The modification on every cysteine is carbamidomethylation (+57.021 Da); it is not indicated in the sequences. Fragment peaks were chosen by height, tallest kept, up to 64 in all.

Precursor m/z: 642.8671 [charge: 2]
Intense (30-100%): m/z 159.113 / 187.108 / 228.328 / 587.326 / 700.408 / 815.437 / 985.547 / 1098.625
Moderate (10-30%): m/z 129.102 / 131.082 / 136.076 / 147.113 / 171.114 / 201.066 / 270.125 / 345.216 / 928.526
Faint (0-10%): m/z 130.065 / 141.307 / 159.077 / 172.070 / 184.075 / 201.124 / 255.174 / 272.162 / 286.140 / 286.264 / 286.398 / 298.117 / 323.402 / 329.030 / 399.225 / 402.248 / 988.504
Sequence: SVIGLDIGQGGIR - 0.99
Chemical formula: C55H97N17O18; Calculated monoisotopic mass: 1283.7197 Da; Precursor error: -0.1 ppm; Backbone bonds with an ion: 7 of 12; Protein match: PilM (pilM, B6SE76); Protein positions: 22-34; Protein's organism: Kingella kingae; Neutral mass: 1283.720 Da
Assignments: 159.113 a2; 171.114 int IG; 187.108 b2; 286.140 int GLD; 399.225 int IGLD; 402.248 y4; 587.326 y6; 700.408 y7; 815.437 y8; 928.526 y9; 985.547 y10; 1098.625 y11

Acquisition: Sample origin: Kingella kingae PYKK081. The proteins underwent trypsin digestion. Mass spectrometer used: Orbitrap Exploris 480.